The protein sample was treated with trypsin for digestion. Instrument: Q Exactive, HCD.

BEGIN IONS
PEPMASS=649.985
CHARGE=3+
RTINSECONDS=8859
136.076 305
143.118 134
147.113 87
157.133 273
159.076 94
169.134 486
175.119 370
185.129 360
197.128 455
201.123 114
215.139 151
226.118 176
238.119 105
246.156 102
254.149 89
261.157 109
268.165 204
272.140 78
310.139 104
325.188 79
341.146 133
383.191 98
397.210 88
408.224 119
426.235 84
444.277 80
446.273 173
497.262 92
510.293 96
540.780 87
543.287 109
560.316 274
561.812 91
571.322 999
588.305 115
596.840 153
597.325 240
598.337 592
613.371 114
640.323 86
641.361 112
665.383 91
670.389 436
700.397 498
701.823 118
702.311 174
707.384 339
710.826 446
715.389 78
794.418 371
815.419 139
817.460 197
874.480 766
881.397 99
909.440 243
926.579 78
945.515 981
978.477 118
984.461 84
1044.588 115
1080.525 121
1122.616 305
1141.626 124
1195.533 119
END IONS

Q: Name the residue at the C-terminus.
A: Arginine (R).

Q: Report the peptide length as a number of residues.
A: It has 18 residues.

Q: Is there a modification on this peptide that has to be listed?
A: Yes; deamidation on N11.

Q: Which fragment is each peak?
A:
- 175.119: y(1) +R
- 246.156: y(2) +A
- 446.273: y(4) +SL
- 560.316: y(5) +N
- 707.384: y(6) +F
- 794.418: y(7) +S
- 909.440: y(8) +N[+0.9840]
- 1195.533: y(11) +DGN
- 710.826: y(13)^2+ +PQ
- 185.129: b(2) +AL
- 543.287: y(5)-NH3
- 701.823: y(13)-H2O^2+
- 702.311: y(13)-NH3^2+
- 510.293: b(5)-H2O
- 157.133: a(2)
- 341.146: int. PQD

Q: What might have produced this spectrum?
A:
  ALLTEPQDGNN[+0.9840]SFNSLAR (good, 95%)

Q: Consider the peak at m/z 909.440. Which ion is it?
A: mz=909.440; ion=y(8); description=the last 8 residues (NSFNSLAR), charge 1+

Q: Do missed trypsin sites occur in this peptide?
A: Zero missed sites.